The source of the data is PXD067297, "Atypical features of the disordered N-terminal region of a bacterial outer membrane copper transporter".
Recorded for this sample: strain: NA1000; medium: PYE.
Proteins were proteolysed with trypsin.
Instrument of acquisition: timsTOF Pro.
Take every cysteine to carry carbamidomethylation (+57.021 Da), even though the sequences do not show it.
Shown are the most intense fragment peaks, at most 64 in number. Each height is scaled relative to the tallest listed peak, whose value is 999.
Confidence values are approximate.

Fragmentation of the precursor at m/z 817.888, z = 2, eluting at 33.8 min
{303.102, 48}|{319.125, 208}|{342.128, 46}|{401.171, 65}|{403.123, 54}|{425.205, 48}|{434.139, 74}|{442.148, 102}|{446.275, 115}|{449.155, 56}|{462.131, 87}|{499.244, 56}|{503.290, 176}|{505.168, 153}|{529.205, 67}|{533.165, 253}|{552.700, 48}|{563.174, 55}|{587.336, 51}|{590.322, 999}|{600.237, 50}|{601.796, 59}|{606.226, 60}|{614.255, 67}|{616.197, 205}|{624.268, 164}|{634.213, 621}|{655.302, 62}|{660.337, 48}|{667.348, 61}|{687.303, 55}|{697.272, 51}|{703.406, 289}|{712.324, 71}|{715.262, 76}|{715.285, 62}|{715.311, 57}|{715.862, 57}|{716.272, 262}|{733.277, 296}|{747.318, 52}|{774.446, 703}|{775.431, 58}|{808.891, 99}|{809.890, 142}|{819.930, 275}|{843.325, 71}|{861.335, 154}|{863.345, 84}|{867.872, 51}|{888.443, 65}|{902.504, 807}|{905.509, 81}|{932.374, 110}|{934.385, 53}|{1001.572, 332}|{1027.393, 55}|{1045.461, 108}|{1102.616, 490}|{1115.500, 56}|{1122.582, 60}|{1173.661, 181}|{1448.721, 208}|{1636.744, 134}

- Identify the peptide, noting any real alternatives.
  {"DADCATVQALSGGTIR": "99%"}

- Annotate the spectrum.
  * 446.275 = y4
* 462.131 = b4
* 503.290 = y5
* 505.168 = a5
* 533.165 = b5
* 587.336 = y12^2
* 590.322 = y6
* 616.197 = b6-H2O
* 634.213 = b6
* 667.348 = y13^2
* 703.406 = y7
* 715.262 = b7-H2O
* 715.862 = y14-H2O^2
* 733.277 = b7
* 774.446 = y8
* 808.891 = parent-H2O^2
* 843.325 = b8-H2O
* 861.335 = b8
* 902.504 = y9
* 932.374 = b9
* 1001.572 = y10
* 1045.461 = b10
* 1102.616 = y11
* 1173.661 = y12
* 1448.721 = y14